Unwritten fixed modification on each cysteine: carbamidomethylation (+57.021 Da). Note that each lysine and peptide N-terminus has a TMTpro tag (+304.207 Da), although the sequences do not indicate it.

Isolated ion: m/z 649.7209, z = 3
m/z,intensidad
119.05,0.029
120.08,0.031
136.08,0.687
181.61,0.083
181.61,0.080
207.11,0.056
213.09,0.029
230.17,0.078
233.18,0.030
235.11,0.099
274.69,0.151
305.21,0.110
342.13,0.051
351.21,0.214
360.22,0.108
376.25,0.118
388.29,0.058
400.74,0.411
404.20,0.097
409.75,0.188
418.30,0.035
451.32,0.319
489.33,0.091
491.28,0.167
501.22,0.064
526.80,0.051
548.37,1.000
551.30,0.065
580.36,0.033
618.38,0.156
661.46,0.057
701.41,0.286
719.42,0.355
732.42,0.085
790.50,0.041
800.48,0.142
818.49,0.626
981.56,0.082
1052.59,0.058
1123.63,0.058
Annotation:
- y1 +K, 451.32
- y2 +P, 548.37
- y2^2+, 274.69
- y3 +L, 661.46
- b1 +A, 376.25
- b2 +I, 489.33
- b3 +E, 618.38
- b4 +T, 719.42
- b5 +V, 818.49
- b6 +Y, 981.56
- b7 +A, 1052.59
- b8 +A, 1123.63
- b4-H2O, 701.41
- b5-H2O, 800.48
- a5, 790.50
- int(YA-CO), 207.11
- int(YA), 235.11
- immonium Y, 136.08
- intact tag, 305.21
Best match: AIETVYAAYLPK
Confidence in the match: firm
Modifications: only the fixed ones
Elemental formula: C80[13C]14H149N15[15N]4O24
Bonds covered: 11 of 11
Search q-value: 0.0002
Protein: DNA mismatch repair protein Mlh1 (MLH1, P40692)
Organism: Homo sapiens
Neutral mass: 1946.141 Da

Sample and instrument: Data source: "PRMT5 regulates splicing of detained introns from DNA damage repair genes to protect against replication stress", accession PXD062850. The biological source of the sample is Homo sapiens. Conditions of this sample: material: Merkel cell carcinoma cells. Digest: trypsin. Fragmentation by HCD; spectra measured on Orbitrap Eclipse.